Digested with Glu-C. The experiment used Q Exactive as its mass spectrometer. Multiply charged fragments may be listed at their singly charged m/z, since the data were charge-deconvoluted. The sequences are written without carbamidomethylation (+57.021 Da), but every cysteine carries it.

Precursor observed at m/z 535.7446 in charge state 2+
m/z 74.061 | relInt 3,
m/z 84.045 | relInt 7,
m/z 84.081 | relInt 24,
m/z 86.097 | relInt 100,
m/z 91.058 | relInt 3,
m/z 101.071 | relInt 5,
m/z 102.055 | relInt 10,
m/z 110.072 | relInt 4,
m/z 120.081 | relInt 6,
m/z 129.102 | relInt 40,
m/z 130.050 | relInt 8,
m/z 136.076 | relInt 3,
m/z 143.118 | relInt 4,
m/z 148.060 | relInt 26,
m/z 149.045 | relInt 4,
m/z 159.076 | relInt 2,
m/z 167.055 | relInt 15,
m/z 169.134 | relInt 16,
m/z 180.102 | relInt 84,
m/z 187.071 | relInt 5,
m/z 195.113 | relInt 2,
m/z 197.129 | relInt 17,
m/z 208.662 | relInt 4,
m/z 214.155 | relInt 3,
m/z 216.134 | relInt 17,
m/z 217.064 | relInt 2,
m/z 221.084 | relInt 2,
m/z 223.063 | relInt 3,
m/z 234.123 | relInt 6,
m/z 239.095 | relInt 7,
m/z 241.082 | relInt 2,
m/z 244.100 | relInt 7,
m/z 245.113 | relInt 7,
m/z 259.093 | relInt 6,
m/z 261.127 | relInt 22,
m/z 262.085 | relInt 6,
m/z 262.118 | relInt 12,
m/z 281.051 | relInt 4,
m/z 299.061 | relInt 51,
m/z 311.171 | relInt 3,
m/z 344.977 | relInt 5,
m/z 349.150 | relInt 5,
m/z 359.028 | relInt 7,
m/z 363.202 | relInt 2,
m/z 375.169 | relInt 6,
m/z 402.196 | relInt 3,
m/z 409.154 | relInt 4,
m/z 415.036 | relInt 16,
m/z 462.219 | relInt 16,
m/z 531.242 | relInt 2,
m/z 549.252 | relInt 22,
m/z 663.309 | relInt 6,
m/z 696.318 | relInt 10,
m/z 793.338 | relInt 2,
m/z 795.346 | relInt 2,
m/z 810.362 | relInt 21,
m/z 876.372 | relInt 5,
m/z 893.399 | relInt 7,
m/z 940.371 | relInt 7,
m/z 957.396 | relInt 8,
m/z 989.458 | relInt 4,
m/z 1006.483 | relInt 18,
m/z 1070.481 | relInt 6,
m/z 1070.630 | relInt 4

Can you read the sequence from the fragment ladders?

Precursor (2+) at m/z 535.7446: neutral mass 1069.475 Da.

y series, C-terminal end first, starting from the mass of water plus a proton (19.018):
y1 148.060: +129.042 = E
y? 462.219: +314.159 = maybe K + W; order not shown
y? 549.252: +87.033 = S
y? 696.318: +147.066 = F
y? 810.362: +114.044 = N
y? 957.396: +147.034 = M(+15.99)
Between the last y ion and the whole peptide (MH+): 113.09 = L/I

b series read N-terminus first; origin at a proton (1.007):
b2 261.127: +260.120 = maybe L/I + M(+15.99), or P + Y; order not shown
b3 375.169: +114.042 = N

What the steps support is LM(+15.99)NFS<gap 314.159>E; they leave the rest open. L = Leu or Ile.

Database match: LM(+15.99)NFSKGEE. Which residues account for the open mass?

- KGE: calculated 314.159, observed 314.159
Whole peptide: calculated 1069.475 Da, measured 1069.475.

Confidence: firm
What each peak is: 84.05 immonium E-H2O, 84.08 immonium K-NH3, 86.10 immonium L/I, 102.06 immonium E, 120.08 immonium F, 130.05 y1-H2O, 148.06 y1, 197.13 b2-CH4SO, 259.09 y2-H2O, 261.13 b2, 311.17 b3-CH4SO, 349.15 int. NFS, 363.20 int. FSK, 375.17 b3, 402.20 int. SKGE, 409.15 int. M(+15.99)NF, 462.22 y4, 531.24 y5-H2O, 549.25 y5, 696.32 y6, 793.34 y7-NH3, 810.36 y7, 893.40 y8-CH4SO, 940.37 y8-NH3, 957.40 y8, 1070.48 prec